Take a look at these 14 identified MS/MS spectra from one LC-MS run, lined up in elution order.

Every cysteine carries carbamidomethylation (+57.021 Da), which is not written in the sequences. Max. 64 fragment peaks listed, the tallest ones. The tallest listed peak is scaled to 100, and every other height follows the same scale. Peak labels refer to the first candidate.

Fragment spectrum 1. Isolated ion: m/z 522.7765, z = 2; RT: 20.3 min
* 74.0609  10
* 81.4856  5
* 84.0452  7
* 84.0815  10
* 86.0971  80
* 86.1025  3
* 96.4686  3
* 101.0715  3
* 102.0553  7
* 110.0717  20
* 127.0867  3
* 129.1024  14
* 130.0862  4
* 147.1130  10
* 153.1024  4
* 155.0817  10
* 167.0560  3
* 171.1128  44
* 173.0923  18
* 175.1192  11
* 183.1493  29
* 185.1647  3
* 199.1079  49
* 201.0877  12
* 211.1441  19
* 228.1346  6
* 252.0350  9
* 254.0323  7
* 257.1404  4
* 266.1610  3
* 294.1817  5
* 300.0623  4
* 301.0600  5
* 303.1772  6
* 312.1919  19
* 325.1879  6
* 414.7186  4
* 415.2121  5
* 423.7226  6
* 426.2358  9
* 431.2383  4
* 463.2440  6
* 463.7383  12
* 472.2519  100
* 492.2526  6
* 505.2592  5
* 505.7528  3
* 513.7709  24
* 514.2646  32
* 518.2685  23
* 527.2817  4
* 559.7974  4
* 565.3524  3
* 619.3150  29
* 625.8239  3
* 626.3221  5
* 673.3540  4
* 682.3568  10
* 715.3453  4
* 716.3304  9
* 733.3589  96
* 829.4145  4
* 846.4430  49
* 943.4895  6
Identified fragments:
  175.1192 y1 +R
  303.1772 y2 +Q
  431.2383 y3 +Q
  518.2685 y4 +S
  619.3150 y5 +T
  733.3589 y6 +N
  846.4430 y7 +I
  423.7226 y7^2
  943.4895 y8 +P
  472.2519 y8^2
  199.1079 b2 +TP
  312.1919 b3 +I
  426.2358 b4 +N
  527.2817 b5 +T
  715.3453 y6-H2O
  716.3304 y6-NH3
  829.4145 y7-NH3
  414.7186 y7-H2O^2
  415.2121 y7-NH3^2
  463.2440 y8-H2O^2
  463.7383 y8-NH3^2
  294.1817 b3-H2O
  74.0609 a1
  171.1128 a2
  513.7709 precursor-H2O^2
  514.2646 precursor-NH3^2
  183.1493 internal PI-CO
  211.1441 internal PI
  228.1346 internal IN
  325.1879 internal PIN
  84.0452 immonium Q-NH3
  86.0971 immonium L/I
  101.0715 immonium Q
Best match: TPINTSQQR
Est. probability: 99%

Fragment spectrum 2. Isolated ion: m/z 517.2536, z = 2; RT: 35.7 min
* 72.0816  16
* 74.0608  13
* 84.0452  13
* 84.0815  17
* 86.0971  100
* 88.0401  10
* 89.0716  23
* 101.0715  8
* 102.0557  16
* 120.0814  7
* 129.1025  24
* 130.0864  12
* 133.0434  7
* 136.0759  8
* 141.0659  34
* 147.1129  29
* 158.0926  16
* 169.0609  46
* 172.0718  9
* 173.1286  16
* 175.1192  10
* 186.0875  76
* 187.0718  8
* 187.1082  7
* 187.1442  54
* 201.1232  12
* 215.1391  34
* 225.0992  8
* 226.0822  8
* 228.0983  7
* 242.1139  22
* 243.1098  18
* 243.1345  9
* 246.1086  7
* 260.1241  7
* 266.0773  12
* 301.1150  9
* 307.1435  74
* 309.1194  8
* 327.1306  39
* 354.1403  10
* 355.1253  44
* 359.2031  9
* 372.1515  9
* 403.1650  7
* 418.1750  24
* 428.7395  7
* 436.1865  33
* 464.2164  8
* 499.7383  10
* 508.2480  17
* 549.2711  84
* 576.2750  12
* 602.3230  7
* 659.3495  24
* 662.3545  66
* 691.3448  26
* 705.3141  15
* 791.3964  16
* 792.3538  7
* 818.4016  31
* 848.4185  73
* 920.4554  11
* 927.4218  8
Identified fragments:
  147.1129 y1 +K
  307.1435 y2 +C
  436.1865 y3 +E
  549.2711 y4 +L
  662.3545 y5 +I
  791.3964 y6 +E
  848.4185 y7 +G
  186.0875 b2 +AN
  243.1098 b3 +G
  372.1515 b4 +E
  129.1025 y1-H2O
  130.0864 y1-NH3
  418.1750 y3-H2O
  169.0609 b2-NH3
  225.0992 b3-H2O
  226.0822 b3-NH3
  354.1403 b4-H2O
  355.1253 b4-NH3
  158.0926 a2
  508.2480 precursor-H2O^2
  172.0718 internal NG
  187.0718 internal GE
  215.1391 internal EI-CO
  243.1345 internal EI
  301.1150 internal NGE
  403.1650 internal LEC
  84.0452 immonium E-H2O
  84.0815 immonium K-NH3
  86.0971 immonium L/I
  102.0557 immonium E
  133.0434 immonium C(cam)
Best match: ANGEILECK
Est. probability: 99%

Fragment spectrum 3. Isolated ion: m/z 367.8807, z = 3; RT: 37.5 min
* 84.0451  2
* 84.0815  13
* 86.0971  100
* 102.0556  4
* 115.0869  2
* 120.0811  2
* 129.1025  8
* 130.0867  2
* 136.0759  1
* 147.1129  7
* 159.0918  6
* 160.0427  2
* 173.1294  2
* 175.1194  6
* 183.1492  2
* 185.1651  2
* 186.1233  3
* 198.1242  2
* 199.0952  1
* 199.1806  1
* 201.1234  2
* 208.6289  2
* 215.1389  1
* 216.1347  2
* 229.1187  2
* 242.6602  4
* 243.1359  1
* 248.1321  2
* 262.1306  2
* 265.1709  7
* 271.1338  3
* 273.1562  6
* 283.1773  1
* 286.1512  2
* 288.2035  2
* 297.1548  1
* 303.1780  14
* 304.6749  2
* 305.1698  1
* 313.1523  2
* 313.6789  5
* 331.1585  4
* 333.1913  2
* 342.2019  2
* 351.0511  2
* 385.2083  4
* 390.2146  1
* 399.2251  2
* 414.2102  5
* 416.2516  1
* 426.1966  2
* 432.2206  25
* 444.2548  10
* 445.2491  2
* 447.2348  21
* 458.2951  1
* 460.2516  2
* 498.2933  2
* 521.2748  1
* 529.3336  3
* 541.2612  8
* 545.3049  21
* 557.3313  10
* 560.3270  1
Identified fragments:
  175.1194 y1 +R
  303.1780 y2 +Q
  432.2206 y3 +E
  545.3049 y4 +I
  273.1562 y4^2
  216.1347 b2 +SK
  331.1585 b3 +D
  557.3313 b5 +LI
  286.1512 y2-NH3
  414.2102 y3-H2O
  198.1242 b2-H2O
  313.1523 b3-H2O
  529.3336 a5
  201.1234 internal DL-CO
  215.1389 internal IE-CO
  229.1187 internal DL
  243.1359 internal IE
  342.2019 internal DLI
  84.0451 immonium E-H2O
  84.0815 immonium K-NH3
  86.0971 immonium L/I
  102.0556 immonium E
Best match: SKDLIIEQR
Est. probability: 99%

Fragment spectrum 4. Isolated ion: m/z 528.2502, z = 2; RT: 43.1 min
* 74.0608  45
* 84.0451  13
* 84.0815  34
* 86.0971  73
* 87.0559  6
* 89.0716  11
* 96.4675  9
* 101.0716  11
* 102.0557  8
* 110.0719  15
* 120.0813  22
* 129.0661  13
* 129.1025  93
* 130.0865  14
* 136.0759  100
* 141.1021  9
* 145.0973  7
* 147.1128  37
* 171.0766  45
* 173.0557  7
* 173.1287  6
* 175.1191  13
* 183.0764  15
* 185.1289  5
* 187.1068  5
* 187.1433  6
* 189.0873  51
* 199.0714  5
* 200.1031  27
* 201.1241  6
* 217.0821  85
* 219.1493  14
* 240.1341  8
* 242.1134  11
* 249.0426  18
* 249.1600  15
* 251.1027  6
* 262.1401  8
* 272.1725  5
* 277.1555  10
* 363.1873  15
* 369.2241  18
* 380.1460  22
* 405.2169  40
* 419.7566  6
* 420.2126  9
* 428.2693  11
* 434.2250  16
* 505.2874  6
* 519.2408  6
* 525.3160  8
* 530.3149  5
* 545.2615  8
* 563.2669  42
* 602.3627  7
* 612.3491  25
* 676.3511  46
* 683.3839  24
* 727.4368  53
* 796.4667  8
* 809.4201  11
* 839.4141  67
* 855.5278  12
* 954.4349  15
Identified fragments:
  147.1128 y1 +K
  262.1401 y2 +D
  363.1873 y3 +T
  434.2250 y4 +A
  563.2669 y5 +E
  676.3511 y6 +L
  839.4141 y7 +Y
  420.2126 y7^2
  954.4349 y8 +D
  217.0821 b2 +TD
  380.1460 b3 +Y
  129.1025 y1-H2O
  130.0865 y1-NH3
  545.2615 y5-H2O
  199.0714 b2-H2O
  74.0608 a1
  189.0873 a2
  519.2408 precursor-H2O^2
  249.1600 internal YL-CO
  277.1555 internal YL
  84.0451 immonium E-H2O
  84.0815 immonium K-NH3
  86.0971 immonium L/I
  102.0557 immonium E
  136.0759 immonium Y
Best match: TDYLEATDK
Est. probability: 99%

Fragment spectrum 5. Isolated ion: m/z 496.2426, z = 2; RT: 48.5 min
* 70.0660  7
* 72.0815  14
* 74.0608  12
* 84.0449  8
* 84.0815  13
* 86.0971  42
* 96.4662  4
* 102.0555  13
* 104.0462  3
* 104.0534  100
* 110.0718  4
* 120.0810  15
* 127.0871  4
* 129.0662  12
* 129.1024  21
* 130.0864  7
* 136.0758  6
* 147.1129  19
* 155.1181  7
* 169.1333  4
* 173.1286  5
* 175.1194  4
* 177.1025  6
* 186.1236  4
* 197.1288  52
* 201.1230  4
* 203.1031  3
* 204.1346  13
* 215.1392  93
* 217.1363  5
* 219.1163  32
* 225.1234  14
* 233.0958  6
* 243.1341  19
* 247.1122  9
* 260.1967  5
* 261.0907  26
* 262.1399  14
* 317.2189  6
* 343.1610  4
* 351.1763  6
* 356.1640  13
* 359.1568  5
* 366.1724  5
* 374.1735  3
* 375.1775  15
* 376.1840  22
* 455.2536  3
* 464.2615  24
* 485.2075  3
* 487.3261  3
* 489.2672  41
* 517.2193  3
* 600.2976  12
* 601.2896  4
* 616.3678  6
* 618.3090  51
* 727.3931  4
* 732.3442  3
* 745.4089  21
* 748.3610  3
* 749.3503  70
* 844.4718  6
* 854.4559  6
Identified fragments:
  147.1129 y1 +K
  262.1399 y2 +D
  376.1840 y3 +N
  489.2672 y4 +L
  618.3090 y5 +E
  749.3503 y6 +M
  375.1775 y6^2
  243.1341 b2 +EI
  374.1735 b3 +M
  129.1024 y1-H2O
  130.0864 y1-NH3
  359.1568 y3-NH3
  600.2976 y5-H2O
  366.1724 y6-H2O^2
  225.1234 b2-H2O
  356.1640 b3-H2O
  485.2075 b4-H2O
  102.0555 a1
  215.1392 a2
  233.0958 internal ME-CO
  261.0907 internal ME
  343.1610 internal LND
  84.0449 immonium E-H2O
  84.0815 immonium K-NH3
  86.0971 immonium L/I
  104.0534 immonium M
Best match: EIMELNDK
Est. probability: 99%

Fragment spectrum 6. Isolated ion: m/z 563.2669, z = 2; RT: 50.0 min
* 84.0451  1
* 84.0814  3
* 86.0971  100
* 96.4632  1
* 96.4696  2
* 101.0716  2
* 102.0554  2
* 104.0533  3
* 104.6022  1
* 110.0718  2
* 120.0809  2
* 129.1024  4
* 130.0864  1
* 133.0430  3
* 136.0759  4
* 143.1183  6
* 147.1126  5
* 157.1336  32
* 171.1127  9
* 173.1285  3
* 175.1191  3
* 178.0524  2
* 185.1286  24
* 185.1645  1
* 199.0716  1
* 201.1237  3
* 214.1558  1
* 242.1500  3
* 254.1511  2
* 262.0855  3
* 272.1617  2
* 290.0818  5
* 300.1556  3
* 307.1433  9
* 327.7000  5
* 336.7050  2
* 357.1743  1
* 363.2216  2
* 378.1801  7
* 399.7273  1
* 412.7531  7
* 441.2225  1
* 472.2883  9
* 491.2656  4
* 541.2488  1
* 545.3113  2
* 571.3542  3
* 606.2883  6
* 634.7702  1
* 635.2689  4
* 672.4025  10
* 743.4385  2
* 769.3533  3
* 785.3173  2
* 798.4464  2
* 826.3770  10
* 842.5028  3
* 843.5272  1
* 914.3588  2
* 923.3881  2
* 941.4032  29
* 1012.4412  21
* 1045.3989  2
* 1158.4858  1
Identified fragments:
  147.1126 y1 +K
  307.1433 y2 +C
  378.1801 y3 +A
  491.2656 y4 +L
  606.2883 y5 +D
  769.3533 y6 +Y
  826.3770 y7 +G
  941.4032 y8 +D
  1012.4412 y9 +A
  185.1286 b2 +IA
  300.1556 b3 +D
  357.1743 b4 +G
  635.2689 b6 +YD
  129.1024 y1-H2O
  130.0864 y1-NH3
  923.3881 y8-H2O
  157.1336 a2
  272.1617 a3
  84.0814 immonium K-NH3
  86.0971 immonium L/I
  133.0430 immonium C(cam)
  136.0759 immonium Y
Best match: IADGYDLACK
Est. probability: 99%

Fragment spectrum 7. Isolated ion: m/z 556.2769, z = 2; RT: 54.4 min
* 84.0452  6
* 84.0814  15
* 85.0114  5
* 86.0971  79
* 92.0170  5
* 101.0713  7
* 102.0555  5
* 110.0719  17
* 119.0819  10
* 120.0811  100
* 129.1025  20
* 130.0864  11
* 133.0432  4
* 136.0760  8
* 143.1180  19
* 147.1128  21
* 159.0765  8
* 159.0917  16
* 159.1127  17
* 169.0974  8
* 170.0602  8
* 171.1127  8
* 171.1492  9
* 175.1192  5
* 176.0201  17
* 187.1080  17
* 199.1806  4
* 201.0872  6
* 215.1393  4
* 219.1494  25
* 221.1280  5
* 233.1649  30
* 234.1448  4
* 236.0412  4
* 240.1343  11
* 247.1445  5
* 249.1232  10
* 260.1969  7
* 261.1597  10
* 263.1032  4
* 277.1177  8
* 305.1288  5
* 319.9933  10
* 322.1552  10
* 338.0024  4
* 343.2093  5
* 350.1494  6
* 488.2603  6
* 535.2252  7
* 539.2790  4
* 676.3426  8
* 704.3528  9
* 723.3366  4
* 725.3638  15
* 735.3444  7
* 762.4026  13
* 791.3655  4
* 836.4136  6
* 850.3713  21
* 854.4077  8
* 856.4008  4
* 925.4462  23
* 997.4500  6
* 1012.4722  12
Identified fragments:
  147.1128 y1 +K
  725.3638 y6
  854.4077 y7 +E
  925.4462 y8 +A
  1012.4722 y9 +S
  187.1080 b2 +VS
  129.1025 y1-H2O
  130.0864 y1-NH3
  169.0974 b2-H2O
  240.1343 b3-H2O
  159.1127 a2
  84.0452 immonium E-H2O
  84.0814 immonium K-NH3
  102.0555 immonium E
  136.0760 immonium Y
  159.0917 immonium W
Best match: VSAEGYATWK
Est. probability: 99%

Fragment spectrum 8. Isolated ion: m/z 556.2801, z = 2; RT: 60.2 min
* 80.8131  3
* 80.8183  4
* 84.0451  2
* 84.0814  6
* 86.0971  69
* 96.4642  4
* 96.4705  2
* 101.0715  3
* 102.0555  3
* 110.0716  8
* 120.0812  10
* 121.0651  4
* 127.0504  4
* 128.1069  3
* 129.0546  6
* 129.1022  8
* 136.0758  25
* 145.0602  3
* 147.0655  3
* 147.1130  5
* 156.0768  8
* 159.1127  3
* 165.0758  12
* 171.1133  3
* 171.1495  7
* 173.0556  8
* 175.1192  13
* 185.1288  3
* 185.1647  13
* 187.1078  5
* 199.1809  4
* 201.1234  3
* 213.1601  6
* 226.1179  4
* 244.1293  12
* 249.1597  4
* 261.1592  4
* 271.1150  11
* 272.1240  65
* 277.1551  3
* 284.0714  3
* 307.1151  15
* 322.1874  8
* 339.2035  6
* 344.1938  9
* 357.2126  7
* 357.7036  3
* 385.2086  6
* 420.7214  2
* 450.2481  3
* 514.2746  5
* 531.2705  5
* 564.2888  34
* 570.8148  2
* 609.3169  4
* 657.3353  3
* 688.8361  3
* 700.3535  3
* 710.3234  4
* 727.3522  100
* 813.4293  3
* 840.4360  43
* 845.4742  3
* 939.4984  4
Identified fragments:
  175.1192 y1 +R
  322.1874 y2 +F
  450.2481 y3 +Q
  564.2888 y4 +N
  727.3522 y5 +Y
  840.4360 y6 +I
  420.7214 y6^2
  939.4984 y7 +V
  173.0556 b2 +GD
  272.1240 b3 +V
  385.2086 b4 +I
  710.3234 y5-NH3
  145.0602 a2
  244.1293 a3
  357.2126 a4
  185.1647 internal VI-CO
  213.1601 internal VI
  249.1597 internal IY-CO
  277.1551 internal IY
  84.0451 immonium Q-NH3
  86.0971 immonium L/I
  101.0715 immonium Q
  120.0812 immonium F
  136.0758 immonium Y
Best match: GDVIYNQFR
Est. probability: 99%

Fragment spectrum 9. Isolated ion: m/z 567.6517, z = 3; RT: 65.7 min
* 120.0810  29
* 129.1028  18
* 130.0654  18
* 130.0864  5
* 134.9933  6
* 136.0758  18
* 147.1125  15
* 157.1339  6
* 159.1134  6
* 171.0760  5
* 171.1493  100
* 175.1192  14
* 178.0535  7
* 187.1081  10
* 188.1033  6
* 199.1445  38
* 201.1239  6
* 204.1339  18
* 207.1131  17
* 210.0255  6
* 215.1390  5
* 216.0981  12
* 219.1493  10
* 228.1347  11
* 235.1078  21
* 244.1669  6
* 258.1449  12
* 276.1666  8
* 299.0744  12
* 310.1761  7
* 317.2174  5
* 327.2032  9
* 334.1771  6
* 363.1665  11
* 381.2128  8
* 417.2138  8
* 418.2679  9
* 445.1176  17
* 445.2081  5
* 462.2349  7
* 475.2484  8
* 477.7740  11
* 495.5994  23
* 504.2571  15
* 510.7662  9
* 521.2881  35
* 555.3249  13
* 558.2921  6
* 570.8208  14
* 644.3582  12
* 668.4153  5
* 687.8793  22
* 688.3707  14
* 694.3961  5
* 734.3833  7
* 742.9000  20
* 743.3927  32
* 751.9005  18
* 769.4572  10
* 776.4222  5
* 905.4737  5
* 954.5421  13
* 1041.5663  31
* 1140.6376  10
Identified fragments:
  147.1125 y1 +K
  204.1339 y2 +G
  317.2174 y3 +L
  159.1134 y3^2
  418.2679 y4 +T
  555.3249 y5 +H
  668.4153 y6 +I
  769.4572 y7 +T
  954.5421 y9 +GQ
  477.7740 y9^2
  1041.5663 y10 +S
  521.2881 y10^2
  1140.6376 y11 +V
  570.8208 y11^2
  644.3582 y12^2 +F
  687.8793 y13^2 +S
  751.9005 y14^2 +Q
  199.1445 b2 +VV
  327.2032 b3 +Q
  129.1028 y1-H2O
  130.0864 y1-NH3
  187.1081 y2-NH3
  201.1239 y4-NH3^2
  742.9000 y14-H2O^2
  743.3927 y14-NH3^2
  310.1761 b3-NH3
  171.1493 a2
  188.1033 internal QS-CO
  207.1131 internal SF-CO
  215.1390 internal TI
  216.0981 internal QS
  228.1347 internal VQ
  235.1078 internal SF
  334.1771 internal SFV
  363.1665 internal QSF
  462.2349 internal VQSF
  120.0810 immonium F
Best match: VVQSFVSGQTIHTLGK
Est. probability: 99%

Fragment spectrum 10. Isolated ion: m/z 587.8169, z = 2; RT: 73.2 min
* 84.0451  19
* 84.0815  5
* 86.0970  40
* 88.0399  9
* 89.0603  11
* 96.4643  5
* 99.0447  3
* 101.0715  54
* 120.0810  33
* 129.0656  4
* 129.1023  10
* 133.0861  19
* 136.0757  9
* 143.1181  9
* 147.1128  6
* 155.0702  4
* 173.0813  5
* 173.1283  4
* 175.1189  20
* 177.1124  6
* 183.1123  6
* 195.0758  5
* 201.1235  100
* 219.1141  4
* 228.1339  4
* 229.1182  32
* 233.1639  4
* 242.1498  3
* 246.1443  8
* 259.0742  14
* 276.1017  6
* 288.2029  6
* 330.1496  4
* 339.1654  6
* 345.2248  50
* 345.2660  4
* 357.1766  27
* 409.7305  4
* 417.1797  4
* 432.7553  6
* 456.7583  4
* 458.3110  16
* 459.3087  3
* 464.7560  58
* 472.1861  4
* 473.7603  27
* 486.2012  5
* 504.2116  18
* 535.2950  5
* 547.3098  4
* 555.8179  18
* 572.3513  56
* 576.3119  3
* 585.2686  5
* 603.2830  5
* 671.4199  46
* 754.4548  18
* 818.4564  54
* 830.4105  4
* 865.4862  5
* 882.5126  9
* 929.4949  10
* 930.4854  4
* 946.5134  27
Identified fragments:
  175.1189 y1 +R
  288.2029 y2 +L
  345.2248 y3 +G
  458.3110 y4 +I
  572.3513 y5 +N
  671.4199 y6 +V
  818.4564 y7 +M[+15.9949]
  409.7305 y7^2
  946.5134 y8 +Q
  473.7603 y8^2
  229.1182 b2 +DL
  357.1766 b3 +Q
  504.2116 b4 +M[+15.9949]
  603.2830 b5 +V
  830.4105 b7 +NI
  754.4548 y7-CH4SO
  882.5126 y8-CH4SO
  929.4949 y8-NH3
  339.1654 b3-H2O
  486.2012 b4-H2O
  585.2686 b5-H2O
  88.0399 a1
  201.1235 a2
  555.8179 precursor-CH4SO^2
  228.1339 internal NI
  242.1498 internal LQ
  276.1017 internal QM[+15.9949]
  84.0451 immonium Q-NH3
  86.0970 immonium L/I
  101.0715 immonium Q
Best match: DLQM[+15.9949]VNIGLR
Est. probability: 99%

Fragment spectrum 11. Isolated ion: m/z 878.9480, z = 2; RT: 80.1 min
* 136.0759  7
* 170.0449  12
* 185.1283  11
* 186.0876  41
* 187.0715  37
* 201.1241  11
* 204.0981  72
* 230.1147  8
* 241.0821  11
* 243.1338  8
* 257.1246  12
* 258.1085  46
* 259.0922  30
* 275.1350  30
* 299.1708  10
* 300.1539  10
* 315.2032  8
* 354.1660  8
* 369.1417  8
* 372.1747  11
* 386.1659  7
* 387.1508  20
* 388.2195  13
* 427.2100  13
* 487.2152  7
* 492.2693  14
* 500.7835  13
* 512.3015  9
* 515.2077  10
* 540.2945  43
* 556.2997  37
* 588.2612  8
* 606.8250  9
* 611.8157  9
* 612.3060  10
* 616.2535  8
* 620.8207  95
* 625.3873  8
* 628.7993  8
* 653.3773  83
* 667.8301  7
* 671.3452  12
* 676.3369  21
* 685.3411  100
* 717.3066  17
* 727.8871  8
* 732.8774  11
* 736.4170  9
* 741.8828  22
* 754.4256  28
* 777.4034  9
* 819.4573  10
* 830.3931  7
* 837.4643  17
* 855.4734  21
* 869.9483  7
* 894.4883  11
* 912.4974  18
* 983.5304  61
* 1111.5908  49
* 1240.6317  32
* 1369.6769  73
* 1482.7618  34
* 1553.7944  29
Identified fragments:
  204.0981 y2 +NA
  275.1350 y3 +A
  388.2195 y4 +L
  427.2100 b4
  540.2945 b5 +L
  653.3773 b6 +I
  754.4256 b7 +T
  855.4734 b8 +T
  912.4974 b9 +G
  983.5304 b10 +A
  492.2693 b10^2
  1111.5908 b11 +Q
  556.2997 b11^2
  1240.6317 b12 +E
  620.8207 b12^2
  1369.6769 b13 +E
  685.3411 b13^2
  1482.7618 b14 +L
  741.8828 b14^2
  1553.7944 b15 +A
  777.4034 b15^2
  186.0876 y2-H2O
  187.0715 y2-NH3
  257.1246 y3-H2O
  258.1085 y3-NH3
  736.4170 b7-H2O
  837.4643 b8-H2O
  894.4883 b9-H2O
  611.8157 b12-H2O^2
  612.3060 b12-NH3^2
  676.3369 b13-H2O^2
  732.8774 b14-H2O^2
  512.3015 a5
  625.3873 a6
  869.9483 precursor-H2O^2
  185.1283 internal LA
  230.1147 internal TGA
  241.0821 internal EE-H2O
  243.1338 internal EL
  259.0922 internal EE
  299.1708 internal LAN
  354.1660 internal EEL-H2O
  369.1417 internal QEE-H2O
  372.1747 internal EEL
  386.1659 internal GAQE
  387.1508 internal QEE
Best match: AFAHLITTGAQEELANA
Est. probability: 99%

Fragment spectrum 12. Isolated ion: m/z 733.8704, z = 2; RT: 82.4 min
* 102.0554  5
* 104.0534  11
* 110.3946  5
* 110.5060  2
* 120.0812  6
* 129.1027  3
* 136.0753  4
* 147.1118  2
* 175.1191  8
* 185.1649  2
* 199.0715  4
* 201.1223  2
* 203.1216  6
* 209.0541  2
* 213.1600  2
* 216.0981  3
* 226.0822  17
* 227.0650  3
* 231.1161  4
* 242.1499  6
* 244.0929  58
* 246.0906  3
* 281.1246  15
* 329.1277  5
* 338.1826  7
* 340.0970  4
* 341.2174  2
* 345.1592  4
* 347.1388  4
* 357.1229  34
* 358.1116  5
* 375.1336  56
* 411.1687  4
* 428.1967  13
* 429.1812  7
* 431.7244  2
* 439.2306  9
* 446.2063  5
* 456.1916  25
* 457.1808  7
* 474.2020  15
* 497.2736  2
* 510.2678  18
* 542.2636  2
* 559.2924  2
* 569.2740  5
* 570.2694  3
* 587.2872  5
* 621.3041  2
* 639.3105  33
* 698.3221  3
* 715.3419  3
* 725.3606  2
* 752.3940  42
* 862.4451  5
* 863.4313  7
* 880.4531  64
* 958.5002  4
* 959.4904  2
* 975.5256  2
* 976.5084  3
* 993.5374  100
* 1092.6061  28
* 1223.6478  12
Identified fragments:
  175.1191 y1 +R
  338.1826 y2 +Y
  439.2306 y3 +T
  510.2678 y4 +A
  639.3105 y5 +E
  752.3940 y6 +L
  880.4531 y7 +Q
  993.5374 y8 +L
  497.2736 y8^2
  1092.6061 y9 +V
  1223.6478 y10 +M
  244.0929 b2 +EN
  375.1336 b3 +M
  474.2020 b4 +V
  587.2872 b5 +L
  715.3419 b6 +Q
  621.3041 y5-H2O
  862.4451 y7-H2O
  863.4313 y7-NH3
  431.7244 y7-H2O^2
  975.5256 y8-H2O
  976.5084 y8-NH3
  226.0822 b2-H2O
  227.0650 b2-NH3
  357.1229 b3-H2O
  456.1916 b4-H2O
  457.1808 b4-NH3
  569.2740 b5-H2O
  698.3221 b6-NH3
  102.0554 a1
  216.0981 a2
  347.1388 a3
  446.2063 a4
  559.2924 a5
  725.3606 precursor-NH3^2
  185.1649 internal VL-CO
  203.1216 internal MV-CO
  213.1600 internal VL
  231.1161 internal MV
  242.1499 internal LQ
  246.0906 internal NM
  341.2174 internal VLQ
  345.1592 internal NMV
  104.0534 immonium M
  136.0753 immonium Y
Best match: ENMVLQLEATYR
Est. probability: 99%

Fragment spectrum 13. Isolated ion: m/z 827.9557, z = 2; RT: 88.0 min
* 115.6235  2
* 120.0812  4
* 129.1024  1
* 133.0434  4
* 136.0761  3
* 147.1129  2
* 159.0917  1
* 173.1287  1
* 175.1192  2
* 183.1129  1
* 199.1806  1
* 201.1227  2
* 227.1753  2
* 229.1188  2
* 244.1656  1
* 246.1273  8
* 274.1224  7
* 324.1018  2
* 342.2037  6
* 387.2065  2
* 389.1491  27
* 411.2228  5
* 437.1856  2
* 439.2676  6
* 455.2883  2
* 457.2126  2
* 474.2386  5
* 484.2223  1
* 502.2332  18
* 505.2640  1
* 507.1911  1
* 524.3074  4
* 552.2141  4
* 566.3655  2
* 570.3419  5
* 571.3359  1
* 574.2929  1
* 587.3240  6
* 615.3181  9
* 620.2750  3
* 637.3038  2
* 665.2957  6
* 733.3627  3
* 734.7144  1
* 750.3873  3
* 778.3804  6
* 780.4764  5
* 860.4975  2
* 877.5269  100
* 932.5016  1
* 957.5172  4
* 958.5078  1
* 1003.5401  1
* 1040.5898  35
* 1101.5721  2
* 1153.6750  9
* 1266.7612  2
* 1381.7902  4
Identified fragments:
  175.1192 y1 +R
  570.3419 y5
  780.4764 y7 +PL
  877.5269 y8 +P
  439.2676 y8^2
  1040.5898 y9 +Y
  1153.6750 y10 +L
  1266.7612 y11 +L
  1381.7902 y12 +D
  274.1224 b2 +CL
  389.1491 b3 +D
  502.2332 b4 +L
  615.3181 b5 +L
  778.3804 b6 +Y
  860.4975 y8-NH3
  484.2223 b4-H2O
  133.0434 a1
  246.1273 a2
  474.2386 a4
  587.3240 a5
  750.3873 a6
  199.1806 internal LL-CO
  201.1227 internal LD-CO
  227.1753 internal LL
  229.1188 internal LD
  342.2037 internal LDL
  455.2883 internal LDLL
  505.2640 internal DLLY
  136.0761 immonium Y
Best match: CLDLLYPPLPQVAR
Est. probability: 99%

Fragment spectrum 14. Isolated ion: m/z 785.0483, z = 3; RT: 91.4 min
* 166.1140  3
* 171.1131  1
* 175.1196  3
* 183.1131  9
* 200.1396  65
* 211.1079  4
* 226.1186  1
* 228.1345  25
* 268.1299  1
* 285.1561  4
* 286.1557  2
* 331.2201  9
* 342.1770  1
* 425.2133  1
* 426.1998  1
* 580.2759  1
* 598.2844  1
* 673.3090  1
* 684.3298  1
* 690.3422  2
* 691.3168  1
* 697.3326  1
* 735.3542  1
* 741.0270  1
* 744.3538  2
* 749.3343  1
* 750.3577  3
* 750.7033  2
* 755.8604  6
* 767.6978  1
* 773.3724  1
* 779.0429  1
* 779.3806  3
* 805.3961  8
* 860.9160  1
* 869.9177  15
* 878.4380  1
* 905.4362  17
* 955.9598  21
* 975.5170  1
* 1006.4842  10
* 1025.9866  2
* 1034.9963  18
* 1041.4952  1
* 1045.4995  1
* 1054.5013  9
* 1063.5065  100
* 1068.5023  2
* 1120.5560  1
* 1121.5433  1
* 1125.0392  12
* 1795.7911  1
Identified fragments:
  175.1196 y1 +R
  331.2201 y2 +R
  166.1140 y2^2
  690.3422 y11^2
  755.8604 y12^2 +M
  805.3961 y13^2 +V
  869.9177 y14^2 +E
  905.4362 y15^2 +A
  955.9598 y16^2 +T
  1006.4842 y17^2 +T
  1034.9963 y18^2 +G
  1063.5065 y19^2 +G
  228.1345 b2 +NL
  285.1561 b3 +G
  342.1770 b4 +G
  744.3538 b8
  860.9160 y14-H2O^2
  1025.9866 y18-H2O^2
  1054.5013 y19-H2O^2
  211.1079 b2-NH3
  268.1299 b3-NH3
  425.2133 b5-H2O
  426.1998 b5-NH3
  598.2844 b7-NH3
  200.1396 a2
  779.0429 precursor-H2O^3
  779.3806 precursor-NH3^3
  171.1131 internal LG
Best match: NLGGTTAEVMCEILAFEADRR
Est. probability: 99%

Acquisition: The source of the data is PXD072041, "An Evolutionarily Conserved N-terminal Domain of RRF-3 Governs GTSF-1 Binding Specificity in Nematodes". The study's record names Caenorhabditis briggsae and Pristionchus pacificus. Enzyme used for proteolysis: trypsin. The spectra come from Q Exactive Plus, and fragmentation was by HCD.